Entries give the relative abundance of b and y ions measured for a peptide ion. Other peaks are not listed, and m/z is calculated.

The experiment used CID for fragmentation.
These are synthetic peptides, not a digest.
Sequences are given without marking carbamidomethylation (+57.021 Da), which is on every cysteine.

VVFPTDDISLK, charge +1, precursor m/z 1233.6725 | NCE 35
888.467 [1.000] (y(8))
1035.536 [0.740] (y(9))
575.340 [0.300] (y(5))
460.313 [0.140] (y(4))
887.451 [0.130] (b(8))
690.367 [0.090] (y(6))
1087.567 [0.090] (b(10))
774.367 [0.080] (b(7))
974.483 [0.050] (b(9))
791.415 [0.030] (y(7))
1134.604 [0.030] (y(10))
347.229 [0.020] (y(3))
443.265 [0.020] (b(4))
544.313 [0.020] (b(5))
659.340 [0.020] (b(6))

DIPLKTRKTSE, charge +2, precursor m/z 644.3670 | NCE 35
530.311 [1.000] (y(9)++)
586.854 [0.370] (y(10)++)
570.840 [0.100] (b(10)++)
721.384 [0.090] (y(6))
849.479 [0.070] (y(7))
1059.616 [0.060] (y(9))
425.243 [0.020] (y(7)++)
476.801 [0.020] (b(8)++)
620.336 [0.020] (y(5))
962.563 [0.020] (y(8))
464.235 [0.010] (y(4))
481.785 [0.010] (y(8)++)
527.324 [0.010] (b(9)++)
952.594 [0.010] (b(8))

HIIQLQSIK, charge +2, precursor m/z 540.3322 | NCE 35
829.514 [1.000] (y(7))
251.150 [0.270] (b(2))
942.598 [0.160] (y(8))
716.430 [0.140] (y(6))
347.229 [0.050] (y(3))
364.234 [0.040] (b(3))
588.372 [0.040] (y(5))
733.436 [0.040] (b(6))
933.552 [0.040] (b(8))
475.287 [0.030] (y(4))
492.293 [0.030] (b(4))
605.377 [0.030] (b(5))
820.468 [0.030] (b(7))
410.737 [0.020] (b(7)++)

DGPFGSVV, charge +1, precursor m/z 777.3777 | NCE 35
660.299 [1.000] (b(7))
561.230 [0.234] (b(6))
605.329 [0.160] (y(6))
474.198 [0.074] (b(5))
417.177 [0.043] (b(4))
662.351 [0.032] (y(7))

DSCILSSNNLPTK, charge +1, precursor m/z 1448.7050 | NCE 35
1333.678 [1.000] (y(12))
1104.499 [0.730] (b(10))
860.447 [0.310] (y(8))
973.531 [0.270] (y(9))
1086.615 [0.270] (y(10))
773.415 [0.210] (y(7))
991.415 [0.180] (b(9))
686.383 [0.130] (y(6))
572.340 [0.090] (y(5))
589.265 [0.090] (b(5))
1246.646 [0.090] (y(11))
458.297 [0.050] (y(4))
676.297 [0.050] (b(6))
476.181 [0.030] (b(4))
763.329 [0.030] (b(7))
877.372 [0.030] (b(8))
1302.599 [0.030] (b(12))
1201.552 [0.010] (b(11))

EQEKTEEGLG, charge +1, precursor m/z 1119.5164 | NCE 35
1044.484 [1.000] (b(9))
874.379 [0.610] (b(7))
990.474 [0.310] (y(9))
733.373 [0.280] (y(7))
745.336 [0.230] (b(6))
862.415 [0.170] (y(8))
931.400 [0.140] (b(8))
616.294 [0.070] (b(5))
515.246 [0.050] (b(4))
387.151 [0.020] (b(3))
605.278 [0.010] (y(6))

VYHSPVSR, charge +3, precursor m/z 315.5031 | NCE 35
423.217 [1.000] (y(7)++)
262.151 [0.312] (y(2))
229.640 [0.150] (y(4)++)
341.685 [0.125] (y(6)++)
273.156 [0.088] (y(5)++)
342.179 [0.088] (b(6)++)
458.272 [0.088] (y(4))
244.119 [0.075] (b(4)++)
263.139 [0.062] (b(2))
400.198 [0.062] (b(3))
545.304 [0.062] (y(5))
292.645 [0.050] (b(5)++)
361.219 [0.050] (y(3))
487.230 [0.038] (b(4))
175.119 [0.025] (y(1))
385.695 [0.025] (b(7)++)
584.283 [0.025] (b(5))

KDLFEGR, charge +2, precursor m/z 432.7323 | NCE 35
736.362 [1.000] (y(6))
621.336 [0.480] (y(5))
232.140 [0.250] (y(2))
508.251 [0.250] (y(4))
361.183 [0.130] (y(3))
633.324 [0.120] (b(5))
244.129 [0.090] (b(2))
357.213 [0.080] (b(3))
368.685 [0.050] (y(6)++)
175.119 [0.040] (y(1))
504.282 [0.040] (b(4))
311.171 [0.030] (y(5)++)
317.166 [0.020] (b(5)++)
345.676 [0.020] (b(6)++)
690.346 [0.020] (b(6))
252.644 [0.010] (b(4)++)

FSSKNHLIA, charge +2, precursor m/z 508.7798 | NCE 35
464.256 [1.000] (b(8)++)
407.714 [0.320] (b(7)++)
450.235 [0.260] (b(4))
814.421 [0.160] (b(7))
391.730 [0.130] (y(7)++)
782.452 [0.130] (y(7))
701.337 [0.100] (b(6))
235.108 [0.070] (b(2))
203.139 [0.050] (y(2))
435.246 [0.050] (y(8)++)
351.172 [0.040] (b(6)++)
567.325 [0.040] (y(5))
695.420 [0.040] (y(6))
227.145 [0.030] (y(4)++)
322.140 [0.030] (b(3))
453.282 [0.030] (y(4))
284.166 [0.020] (y(5)++)
316.223 [0.020] (y(3))
564.278 [0.020] (b(5))
869.484 [0.010] (y(8))

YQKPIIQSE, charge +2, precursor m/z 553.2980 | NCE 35
814.467 [1.000] (y(7))
292.129 [0.811] (b(2))
871.504 [0.784] (b(7))
686.372 [0.729] (y(6))
743.445 [0.595] (b(6))
235.092 [0.459] (y(2))
372.226 [0.459] (b(6)++)
479.771 [0.406] (b(8)++)
363.151 [0.243] (y(3))
630.361 [0.216] (b(5))
420.224 [0.162] (b(3))
436.255 [0.162] (b(7)++)
476.235 [0.135] (y(4))
517.277 [0.081] (b(4))
958.536 [0.081] (b(8))
259.142 [0.054] (b(4)++)
407.737 [0.054] (y(7)++)
942.525 [0.054] (y(8))

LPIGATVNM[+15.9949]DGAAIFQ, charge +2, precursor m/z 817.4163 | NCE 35
1340.688 [1.000] (b(14))
294.145 [0.390] (y(2))
1227.604 [0.340] (b(13))
1487.756 [0.230] (b(15))
766.446 [0.150] (b(8))
1156.567 [0.120] (b(12))
982.430 [0.110] (y(9))
721.352 [0.080] (y(7))
407.229 [0.070] (y(3))
652.403 [0.070] (b(7))
478.266 [0.050] (y(4))
1310.604 [0.040] (y(13))
1028.508 [0.030] (b(10))
452.287 [0.020] (b(5))
606.325 [0.020] (y(6))
868.387 [0.020] (y(8))
913.481 [0.020] (b(9))
1085.530 [0.020] (b(11))
1182.546 [0.020] (y(11))
549.303 [0.010] (y(5))

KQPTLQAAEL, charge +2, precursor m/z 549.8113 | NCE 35
484.264 [1.000] (b(9)++)
838.478 [0.320] (b(8))
531.277 [0.260] (y(5))
842.462 [0.200] (y(8))
967.521 [0.130] (b(9))
696.404 [0.110] (b(6))
568.345 [0.100] (b(5))
419.743 [0.090] (b(8)++)
767.441 [0.090] (b(7))
261.145 [0.080] (y(2))
403.219 [0.070] (y(4))
257.161 [0.050] (b(2))
455.261 [0.040] (b(4))
332.182 [0.030] (y(3))
384.224 [0.030] (b(7)++)
644.361 [0.030] (y(6))

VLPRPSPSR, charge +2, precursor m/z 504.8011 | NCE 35
543.289 [1.000] (y(5))
398.725 [0.907] (y(7)++)
834.483 [0.381] (b(8))
466.314 [0.320] (b(4))
175.119 [0.258] (y(1))
446.236 [0.165] (y(4))
455.267 [0.165] (y(8)++)
213.160 [0.113] (b(2))
796.442 [0.113] (y(7))
359.204 [0.082] (y(3))
650.398 [0.072] (b(6))
325.703 [0.052] (b(6)++)
272.148 [0.041] (y(5)++)
417.745 [0.041] (b(8)++)
262.151 [0.031] (y(2))
563.366 [0.031] (b(5))
699.390 [0.031] (y(6))
282.187 [0.021] (b(5)++)
310.213 [0.021] (b(3))
350.198 [0.021] (y(6)++)
747.451 [0.021] (b(7))
374.229 [0.010] (b(7)++)